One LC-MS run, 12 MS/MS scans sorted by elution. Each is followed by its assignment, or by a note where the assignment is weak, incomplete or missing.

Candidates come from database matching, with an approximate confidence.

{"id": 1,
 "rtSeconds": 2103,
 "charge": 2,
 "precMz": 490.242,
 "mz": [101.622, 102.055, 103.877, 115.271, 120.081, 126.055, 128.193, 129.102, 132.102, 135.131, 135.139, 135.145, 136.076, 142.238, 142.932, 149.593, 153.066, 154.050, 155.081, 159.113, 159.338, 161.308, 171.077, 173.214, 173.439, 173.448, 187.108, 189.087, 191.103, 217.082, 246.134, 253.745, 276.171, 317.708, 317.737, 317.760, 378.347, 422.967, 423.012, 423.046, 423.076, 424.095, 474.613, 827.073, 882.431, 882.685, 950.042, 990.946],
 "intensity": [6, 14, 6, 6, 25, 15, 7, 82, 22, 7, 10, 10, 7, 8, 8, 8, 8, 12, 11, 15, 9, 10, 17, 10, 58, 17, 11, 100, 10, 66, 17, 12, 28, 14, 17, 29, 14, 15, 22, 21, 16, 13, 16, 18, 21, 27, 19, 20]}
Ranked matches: not identified
Observed mass: 978.469 Da

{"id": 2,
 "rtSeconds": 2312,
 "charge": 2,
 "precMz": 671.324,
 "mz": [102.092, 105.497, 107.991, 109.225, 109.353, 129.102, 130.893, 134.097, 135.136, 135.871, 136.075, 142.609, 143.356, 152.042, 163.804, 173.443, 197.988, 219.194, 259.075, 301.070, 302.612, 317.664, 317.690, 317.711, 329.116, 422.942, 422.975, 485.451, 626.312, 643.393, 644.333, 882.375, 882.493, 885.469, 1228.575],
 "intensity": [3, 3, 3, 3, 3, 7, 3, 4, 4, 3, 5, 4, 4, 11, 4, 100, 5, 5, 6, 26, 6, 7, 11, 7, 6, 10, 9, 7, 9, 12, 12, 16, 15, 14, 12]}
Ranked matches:
* KELEGSLQQM(ox)Y, probability 80%
* something unlisted, probability 20%
Observed mass: 1340.633 Da
Ion assignments:
immonium Y 136.075
y2 329.116
b6-H2O 626.312
b6 644.333
b8 885.469

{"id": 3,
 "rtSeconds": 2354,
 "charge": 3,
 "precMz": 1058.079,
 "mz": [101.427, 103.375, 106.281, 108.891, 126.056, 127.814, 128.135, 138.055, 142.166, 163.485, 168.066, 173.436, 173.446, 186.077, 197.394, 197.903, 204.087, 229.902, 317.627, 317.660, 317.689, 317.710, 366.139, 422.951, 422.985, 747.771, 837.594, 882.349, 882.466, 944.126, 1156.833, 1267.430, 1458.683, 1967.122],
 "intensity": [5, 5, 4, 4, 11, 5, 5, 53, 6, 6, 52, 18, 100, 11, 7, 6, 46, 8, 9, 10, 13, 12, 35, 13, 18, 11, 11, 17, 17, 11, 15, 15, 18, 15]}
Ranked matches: unidentified
Observed mass: 3171.215 Da

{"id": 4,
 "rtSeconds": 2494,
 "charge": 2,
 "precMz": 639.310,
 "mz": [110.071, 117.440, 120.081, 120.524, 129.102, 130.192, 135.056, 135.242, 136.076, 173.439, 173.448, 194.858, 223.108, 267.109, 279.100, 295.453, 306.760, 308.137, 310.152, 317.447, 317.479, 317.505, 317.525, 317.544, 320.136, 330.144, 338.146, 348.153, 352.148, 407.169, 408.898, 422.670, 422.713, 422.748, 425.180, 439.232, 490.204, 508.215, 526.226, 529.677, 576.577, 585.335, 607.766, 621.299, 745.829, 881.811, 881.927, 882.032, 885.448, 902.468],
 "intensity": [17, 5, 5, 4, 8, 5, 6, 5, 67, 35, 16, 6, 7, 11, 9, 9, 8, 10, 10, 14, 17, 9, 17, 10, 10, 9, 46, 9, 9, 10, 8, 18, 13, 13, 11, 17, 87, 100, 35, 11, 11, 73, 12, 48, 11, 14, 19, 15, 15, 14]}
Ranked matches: none found
Observed mass: 1276.605 Da

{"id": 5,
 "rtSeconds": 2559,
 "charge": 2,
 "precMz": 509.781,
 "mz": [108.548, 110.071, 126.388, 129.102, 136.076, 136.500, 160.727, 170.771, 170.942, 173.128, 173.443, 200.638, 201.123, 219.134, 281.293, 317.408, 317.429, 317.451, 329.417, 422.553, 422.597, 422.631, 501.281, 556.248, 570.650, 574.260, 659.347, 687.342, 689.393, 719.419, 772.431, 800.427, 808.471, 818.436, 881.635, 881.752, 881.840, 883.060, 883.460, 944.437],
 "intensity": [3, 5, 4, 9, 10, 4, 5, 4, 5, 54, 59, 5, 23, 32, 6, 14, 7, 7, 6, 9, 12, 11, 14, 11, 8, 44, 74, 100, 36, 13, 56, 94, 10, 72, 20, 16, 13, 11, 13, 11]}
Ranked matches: not identified
Observed mass: 1017.547 Da

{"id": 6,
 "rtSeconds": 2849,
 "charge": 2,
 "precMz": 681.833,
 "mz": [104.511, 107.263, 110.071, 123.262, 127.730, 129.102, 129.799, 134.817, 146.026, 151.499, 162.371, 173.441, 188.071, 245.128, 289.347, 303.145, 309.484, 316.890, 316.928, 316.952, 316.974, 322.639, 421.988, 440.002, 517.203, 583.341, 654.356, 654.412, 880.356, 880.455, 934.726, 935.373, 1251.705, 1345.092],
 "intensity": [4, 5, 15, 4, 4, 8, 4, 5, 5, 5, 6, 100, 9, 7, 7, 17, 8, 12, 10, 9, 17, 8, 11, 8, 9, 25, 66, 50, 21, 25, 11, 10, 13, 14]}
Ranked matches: no peptide assigned
Observed mass: 1361.651 Da

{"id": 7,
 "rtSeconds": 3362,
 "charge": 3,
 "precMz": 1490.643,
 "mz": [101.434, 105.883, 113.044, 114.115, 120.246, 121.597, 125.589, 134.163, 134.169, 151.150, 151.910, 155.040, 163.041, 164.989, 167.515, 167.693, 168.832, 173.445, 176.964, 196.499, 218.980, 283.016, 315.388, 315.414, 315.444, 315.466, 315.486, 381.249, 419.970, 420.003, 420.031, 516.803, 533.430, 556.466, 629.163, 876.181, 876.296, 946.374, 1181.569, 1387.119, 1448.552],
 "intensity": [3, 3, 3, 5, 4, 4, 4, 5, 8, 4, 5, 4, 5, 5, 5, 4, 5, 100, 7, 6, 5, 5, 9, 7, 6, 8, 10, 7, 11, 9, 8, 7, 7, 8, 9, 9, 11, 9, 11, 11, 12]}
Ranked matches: unidentified
Observed mass: 4468.907 Da

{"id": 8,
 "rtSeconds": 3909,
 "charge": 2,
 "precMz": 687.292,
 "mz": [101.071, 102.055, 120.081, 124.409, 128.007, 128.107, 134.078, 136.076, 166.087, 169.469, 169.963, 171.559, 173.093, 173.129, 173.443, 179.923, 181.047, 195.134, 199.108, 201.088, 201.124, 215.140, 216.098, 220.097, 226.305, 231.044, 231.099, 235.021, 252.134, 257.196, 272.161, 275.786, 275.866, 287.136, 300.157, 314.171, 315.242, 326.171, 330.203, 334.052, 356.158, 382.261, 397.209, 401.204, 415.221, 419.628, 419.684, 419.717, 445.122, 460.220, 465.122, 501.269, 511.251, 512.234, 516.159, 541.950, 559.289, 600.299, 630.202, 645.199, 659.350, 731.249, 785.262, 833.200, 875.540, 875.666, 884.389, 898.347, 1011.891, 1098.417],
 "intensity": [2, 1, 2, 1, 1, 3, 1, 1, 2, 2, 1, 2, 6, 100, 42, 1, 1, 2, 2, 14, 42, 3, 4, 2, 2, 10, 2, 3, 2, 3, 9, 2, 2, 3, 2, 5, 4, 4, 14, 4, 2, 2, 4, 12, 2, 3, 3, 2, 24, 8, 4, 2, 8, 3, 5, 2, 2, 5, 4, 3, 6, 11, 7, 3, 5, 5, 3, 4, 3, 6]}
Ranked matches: unidentified
Observed mass: 1372.569 Da

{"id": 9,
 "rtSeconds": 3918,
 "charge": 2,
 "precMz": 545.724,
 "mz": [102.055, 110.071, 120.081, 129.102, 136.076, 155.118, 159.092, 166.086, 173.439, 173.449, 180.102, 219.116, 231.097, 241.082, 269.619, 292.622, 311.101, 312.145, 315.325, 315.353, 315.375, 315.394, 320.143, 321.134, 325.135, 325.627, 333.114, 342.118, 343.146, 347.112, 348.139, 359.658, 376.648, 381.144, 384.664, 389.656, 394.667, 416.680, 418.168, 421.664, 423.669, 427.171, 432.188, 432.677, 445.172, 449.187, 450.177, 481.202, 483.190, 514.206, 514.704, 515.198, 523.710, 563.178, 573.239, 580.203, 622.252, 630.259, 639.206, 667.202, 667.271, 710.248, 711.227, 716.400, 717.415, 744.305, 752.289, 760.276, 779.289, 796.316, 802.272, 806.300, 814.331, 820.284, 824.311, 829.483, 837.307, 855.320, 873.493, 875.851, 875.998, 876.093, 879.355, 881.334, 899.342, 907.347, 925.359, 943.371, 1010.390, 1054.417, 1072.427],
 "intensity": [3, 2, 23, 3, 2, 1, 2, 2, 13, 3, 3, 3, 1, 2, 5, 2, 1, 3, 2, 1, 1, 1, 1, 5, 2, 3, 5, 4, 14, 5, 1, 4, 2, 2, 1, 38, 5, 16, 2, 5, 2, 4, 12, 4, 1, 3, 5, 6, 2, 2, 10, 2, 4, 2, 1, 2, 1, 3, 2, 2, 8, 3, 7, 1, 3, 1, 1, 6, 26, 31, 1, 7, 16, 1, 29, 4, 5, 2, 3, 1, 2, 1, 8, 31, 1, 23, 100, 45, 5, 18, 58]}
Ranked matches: unassigned
Observed mass: 1089.433 Da

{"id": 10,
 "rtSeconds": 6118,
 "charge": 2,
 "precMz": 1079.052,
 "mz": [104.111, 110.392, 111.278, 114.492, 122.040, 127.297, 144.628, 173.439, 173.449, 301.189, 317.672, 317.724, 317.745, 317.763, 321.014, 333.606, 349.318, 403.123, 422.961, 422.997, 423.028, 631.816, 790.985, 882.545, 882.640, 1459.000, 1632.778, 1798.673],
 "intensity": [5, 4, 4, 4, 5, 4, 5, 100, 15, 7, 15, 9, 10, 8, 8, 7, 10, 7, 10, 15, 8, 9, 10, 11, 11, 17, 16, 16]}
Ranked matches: unidentified
Observed mass: 2156.089 Da

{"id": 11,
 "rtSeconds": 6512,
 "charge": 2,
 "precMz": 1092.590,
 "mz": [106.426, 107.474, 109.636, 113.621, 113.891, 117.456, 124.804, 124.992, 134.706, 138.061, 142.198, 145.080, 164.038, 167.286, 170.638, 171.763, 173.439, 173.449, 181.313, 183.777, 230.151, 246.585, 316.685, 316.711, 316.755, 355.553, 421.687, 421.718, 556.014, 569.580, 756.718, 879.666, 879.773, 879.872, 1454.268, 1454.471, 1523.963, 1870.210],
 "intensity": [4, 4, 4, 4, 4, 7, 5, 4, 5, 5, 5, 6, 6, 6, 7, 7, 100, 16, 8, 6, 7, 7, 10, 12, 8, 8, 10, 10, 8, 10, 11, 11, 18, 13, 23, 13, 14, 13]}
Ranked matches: unidentified
Observed mass: 2183.165 Da

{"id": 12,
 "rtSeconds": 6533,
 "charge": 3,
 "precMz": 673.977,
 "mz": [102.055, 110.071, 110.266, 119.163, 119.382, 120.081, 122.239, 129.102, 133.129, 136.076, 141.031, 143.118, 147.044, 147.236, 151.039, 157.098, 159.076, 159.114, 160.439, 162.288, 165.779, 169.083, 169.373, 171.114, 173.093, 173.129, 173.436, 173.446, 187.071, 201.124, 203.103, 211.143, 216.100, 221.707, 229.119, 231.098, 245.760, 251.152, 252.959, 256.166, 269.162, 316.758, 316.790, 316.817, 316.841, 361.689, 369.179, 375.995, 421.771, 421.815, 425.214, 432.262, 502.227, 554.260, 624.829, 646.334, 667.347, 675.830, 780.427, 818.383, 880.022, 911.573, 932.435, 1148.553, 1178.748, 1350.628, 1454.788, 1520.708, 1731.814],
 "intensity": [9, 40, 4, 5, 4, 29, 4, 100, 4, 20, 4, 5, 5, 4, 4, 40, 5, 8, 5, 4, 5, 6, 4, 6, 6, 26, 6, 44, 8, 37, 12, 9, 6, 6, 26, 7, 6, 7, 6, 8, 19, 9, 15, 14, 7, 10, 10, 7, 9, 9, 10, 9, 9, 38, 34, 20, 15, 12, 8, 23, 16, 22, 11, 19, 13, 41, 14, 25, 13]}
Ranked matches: none found
Observed mass: 2018.909 Da

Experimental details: The specimen is from Homo sapiens. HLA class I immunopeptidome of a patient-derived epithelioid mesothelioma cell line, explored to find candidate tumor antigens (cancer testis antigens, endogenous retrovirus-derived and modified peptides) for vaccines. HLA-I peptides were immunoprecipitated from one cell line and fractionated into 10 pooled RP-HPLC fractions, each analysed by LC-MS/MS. Undigested sample; no protease applied. Instrument | Orbitrap Fusion.